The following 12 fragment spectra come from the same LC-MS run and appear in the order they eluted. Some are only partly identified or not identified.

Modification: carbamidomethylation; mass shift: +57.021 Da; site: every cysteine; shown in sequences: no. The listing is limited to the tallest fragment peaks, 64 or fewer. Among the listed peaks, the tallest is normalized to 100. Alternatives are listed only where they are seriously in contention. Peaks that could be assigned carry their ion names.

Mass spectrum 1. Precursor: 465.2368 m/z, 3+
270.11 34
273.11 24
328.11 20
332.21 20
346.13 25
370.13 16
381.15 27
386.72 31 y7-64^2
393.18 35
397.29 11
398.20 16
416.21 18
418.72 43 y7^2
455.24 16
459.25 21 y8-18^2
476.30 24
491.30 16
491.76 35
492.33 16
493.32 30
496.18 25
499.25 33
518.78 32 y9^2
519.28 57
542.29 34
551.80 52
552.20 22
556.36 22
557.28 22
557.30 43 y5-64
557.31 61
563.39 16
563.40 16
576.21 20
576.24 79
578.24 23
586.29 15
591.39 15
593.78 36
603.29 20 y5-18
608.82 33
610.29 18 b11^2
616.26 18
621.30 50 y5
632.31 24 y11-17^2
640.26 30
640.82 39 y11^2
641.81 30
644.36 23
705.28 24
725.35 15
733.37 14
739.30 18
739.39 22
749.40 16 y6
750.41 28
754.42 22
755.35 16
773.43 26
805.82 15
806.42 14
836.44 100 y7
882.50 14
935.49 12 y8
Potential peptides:
#1 LDETVSKM[+15.9949]EAVR, 99%
Bond coverage: 7 of 11

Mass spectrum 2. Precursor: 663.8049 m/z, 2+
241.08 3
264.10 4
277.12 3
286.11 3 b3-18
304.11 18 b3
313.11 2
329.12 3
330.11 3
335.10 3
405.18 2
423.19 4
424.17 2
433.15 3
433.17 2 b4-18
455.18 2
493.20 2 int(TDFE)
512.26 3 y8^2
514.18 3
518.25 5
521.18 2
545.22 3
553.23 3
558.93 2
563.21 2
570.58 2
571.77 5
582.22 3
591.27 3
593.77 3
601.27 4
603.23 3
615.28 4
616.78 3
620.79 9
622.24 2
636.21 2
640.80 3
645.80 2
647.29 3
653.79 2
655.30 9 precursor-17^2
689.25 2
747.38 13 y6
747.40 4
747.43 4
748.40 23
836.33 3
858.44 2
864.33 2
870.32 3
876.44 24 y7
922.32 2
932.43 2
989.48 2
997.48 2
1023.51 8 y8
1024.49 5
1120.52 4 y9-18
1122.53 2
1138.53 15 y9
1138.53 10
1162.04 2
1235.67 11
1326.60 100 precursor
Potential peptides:
#1 STDFEEDDIKK, 90%
Bond coverage: 4 of 10

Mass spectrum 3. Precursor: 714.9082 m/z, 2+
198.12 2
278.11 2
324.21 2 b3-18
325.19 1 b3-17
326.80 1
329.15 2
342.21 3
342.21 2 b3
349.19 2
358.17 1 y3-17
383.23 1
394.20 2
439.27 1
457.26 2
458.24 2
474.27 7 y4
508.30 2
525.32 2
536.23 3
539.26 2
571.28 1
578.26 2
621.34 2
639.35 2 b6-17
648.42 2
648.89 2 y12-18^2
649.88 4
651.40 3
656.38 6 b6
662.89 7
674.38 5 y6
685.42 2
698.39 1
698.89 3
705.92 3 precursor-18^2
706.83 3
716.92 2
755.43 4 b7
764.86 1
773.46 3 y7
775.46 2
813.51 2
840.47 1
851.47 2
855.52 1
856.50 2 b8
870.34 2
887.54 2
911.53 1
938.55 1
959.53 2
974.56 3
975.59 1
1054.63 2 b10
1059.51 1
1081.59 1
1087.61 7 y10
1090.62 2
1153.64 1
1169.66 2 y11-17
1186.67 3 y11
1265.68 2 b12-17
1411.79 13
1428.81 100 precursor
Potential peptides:
#1 NKVNSLVTVVNNK, 99%
Bond coverage: 7 of 12

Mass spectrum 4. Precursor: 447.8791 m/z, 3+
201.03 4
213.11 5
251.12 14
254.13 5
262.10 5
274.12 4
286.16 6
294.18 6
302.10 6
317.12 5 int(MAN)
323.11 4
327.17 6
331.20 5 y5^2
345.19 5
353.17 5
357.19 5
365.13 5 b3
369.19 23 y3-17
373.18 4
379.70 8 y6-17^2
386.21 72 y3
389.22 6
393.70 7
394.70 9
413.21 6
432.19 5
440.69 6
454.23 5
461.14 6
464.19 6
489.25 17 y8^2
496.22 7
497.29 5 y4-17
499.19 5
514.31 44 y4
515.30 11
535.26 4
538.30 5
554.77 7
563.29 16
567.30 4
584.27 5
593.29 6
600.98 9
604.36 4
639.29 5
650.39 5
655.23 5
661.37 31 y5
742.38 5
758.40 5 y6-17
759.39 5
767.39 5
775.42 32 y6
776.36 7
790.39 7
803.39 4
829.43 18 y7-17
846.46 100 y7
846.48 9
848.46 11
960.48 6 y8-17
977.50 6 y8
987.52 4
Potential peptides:
#1 GCFMANFKPNR, 99%
Bond coverage: 6 of 10

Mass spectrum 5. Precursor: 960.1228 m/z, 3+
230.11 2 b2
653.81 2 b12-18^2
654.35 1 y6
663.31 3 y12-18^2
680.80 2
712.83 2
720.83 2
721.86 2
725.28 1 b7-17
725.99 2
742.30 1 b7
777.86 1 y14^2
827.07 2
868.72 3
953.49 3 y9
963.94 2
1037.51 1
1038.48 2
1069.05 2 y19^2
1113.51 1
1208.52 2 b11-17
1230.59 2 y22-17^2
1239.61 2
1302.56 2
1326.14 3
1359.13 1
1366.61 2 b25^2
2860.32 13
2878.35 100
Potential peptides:
#1 QTGDPNEPTREVNPNEFALDGSYSLK, 60%

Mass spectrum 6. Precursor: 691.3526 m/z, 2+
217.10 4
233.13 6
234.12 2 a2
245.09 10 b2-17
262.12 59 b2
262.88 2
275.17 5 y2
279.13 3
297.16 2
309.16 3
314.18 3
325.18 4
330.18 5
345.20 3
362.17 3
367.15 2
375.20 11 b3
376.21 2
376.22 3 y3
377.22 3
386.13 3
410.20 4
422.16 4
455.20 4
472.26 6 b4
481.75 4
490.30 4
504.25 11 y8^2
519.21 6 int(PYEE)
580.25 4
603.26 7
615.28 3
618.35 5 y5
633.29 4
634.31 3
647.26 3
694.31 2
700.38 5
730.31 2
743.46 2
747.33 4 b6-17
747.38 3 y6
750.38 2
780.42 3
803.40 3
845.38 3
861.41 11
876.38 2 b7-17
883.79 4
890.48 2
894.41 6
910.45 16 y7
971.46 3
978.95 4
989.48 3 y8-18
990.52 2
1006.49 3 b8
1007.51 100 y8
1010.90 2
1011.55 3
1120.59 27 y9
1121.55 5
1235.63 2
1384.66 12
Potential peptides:
#1 FNIPYEEITQK, 99%
Bond coverage: 7 of 10

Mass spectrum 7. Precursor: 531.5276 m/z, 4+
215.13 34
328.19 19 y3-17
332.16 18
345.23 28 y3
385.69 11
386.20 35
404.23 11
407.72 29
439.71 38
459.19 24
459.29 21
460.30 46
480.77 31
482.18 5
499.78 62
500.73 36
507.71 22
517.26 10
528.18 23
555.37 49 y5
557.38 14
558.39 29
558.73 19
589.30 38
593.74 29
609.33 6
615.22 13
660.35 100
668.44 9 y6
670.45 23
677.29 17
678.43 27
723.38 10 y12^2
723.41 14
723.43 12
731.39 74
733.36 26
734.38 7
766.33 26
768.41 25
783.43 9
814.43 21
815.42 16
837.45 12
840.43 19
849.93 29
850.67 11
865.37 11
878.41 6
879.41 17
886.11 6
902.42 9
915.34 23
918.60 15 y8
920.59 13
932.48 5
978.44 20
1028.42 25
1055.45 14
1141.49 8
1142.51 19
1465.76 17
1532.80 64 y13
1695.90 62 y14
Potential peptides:
#1 NITVYSTCEHHLLPIIGR, 90%
Bond coverage: 7 of 17

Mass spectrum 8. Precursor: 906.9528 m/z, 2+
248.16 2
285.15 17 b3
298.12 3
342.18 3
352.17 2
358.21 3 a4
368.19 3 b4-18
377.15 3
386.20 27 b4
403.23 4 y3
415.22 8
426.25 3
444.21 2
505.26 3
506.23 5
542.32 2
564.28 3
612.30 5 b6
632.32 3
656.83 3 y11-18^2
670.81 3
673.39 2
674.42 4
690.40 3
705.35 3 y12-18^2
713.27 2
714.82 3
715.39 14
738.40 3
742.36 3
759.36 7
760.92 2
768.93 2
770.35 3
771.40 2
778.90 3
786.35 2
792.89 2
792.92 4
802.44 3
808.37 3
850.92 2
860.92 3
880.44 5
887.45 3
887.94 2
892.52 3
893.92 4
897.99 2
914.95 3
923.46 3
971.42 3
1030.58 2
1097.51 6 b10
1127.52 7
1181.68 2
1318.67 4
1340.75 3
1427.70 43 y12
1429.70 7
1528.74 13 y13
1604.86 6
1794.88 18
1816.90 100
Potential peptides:
#1 NGLTPEDEQIEALVER, 90%
Bond coverage: 5 of 15

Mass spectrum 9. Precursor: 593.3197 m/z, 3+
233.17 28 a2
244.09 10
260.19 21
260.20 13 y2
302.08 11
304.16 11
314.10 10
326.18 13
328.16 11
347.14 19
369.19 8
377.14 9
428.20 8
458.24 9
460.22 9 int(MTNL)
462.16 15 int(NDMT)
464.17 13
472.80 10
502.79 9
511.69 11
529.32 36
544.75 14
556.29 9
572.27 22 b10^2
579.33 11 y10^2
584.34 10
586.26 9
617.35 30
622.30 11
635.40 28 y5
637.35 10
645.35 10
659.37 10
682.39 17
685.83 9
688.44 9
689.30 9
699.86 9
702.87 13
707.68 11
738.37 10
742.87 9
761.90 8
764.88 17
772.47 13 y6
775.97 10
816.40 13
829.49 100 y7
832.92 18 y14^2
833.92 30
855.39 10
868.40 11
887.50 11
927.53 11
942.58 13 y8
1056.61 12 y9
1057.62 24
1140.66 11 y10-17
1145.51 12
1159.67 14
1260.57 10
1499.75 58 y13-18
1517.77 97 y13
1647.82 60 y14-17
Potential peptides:
#1 LFNDMTNLGHVYIIK, 90%
Bond coverage: 9 of 14

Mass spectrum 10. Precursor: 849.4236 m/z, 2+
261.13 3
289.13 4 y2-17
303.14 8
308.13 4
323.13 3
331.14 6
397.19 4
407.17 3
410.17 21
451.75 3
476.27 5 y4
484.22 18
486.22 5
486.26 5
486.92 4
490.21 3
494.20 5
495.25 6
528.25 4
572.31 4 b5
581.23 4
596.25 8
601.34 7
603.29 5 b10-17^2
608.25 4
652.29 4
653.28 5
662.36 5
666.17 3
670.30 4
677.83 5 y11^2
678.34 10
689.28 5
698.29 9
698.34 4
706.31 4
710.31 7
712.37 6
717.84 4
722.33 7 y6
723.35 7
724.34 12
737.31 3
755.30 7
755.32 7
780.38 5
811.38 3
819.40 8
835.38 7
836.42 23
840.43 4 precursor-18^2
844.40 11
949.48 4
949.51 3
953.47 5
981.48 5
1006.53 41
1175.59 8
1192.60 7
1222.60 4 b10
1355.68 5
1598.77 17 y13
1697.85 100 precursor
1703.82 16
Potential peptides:
#1 VPFLDKEFMDVAMR, 90%
Bond coverage: 5 of 13

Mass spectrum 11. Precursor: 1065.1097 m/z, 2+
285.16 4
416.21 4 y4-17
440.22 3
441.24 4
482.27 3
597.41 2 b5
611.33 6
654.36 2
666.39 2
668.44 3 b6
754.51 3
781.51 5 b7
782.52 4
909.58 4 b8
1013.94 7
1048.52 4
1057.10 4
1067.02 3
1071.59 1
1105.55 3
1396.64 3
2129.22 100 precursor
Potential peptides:
#1 IIEKLAIQPELLFSTQGTK, 60%

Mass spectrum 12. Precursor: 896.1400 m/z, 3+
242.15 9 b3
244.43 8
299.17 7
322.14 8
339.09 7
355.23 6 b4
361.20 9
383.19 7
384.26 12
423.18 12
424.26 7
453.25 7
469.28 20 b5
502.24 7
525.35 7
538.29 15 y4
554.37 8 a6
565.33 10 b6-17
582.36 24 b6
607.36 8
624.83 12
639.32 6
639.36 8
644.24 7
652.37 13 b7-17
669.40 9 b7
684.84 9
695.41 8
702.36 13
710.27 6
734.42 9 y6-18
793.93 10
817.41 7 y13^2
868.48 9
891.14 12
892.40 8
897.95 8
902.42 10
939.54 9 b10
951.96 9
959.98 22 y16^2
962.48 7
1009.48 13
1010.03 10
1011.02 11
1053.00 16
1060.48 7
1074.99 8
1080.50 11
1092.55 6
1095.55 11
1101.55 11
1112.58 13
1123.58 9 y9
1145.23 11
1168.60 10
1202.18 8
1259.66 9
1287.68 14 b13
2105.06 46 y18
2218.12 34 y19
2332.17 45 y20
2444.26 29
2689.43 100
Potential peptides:
#1 IGALNLSVNGNFSYIKNEITYIDK, 90%
Bond coverage: 11 of 23

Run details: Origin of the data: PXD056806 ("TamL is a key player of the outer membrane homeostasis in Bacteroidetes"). Origin (species): Flavobacterium johnsoniae. Recorded for this sample: medium: CYE medium. The digestion used trypsin. These spectra were measured on timsTOF Pro.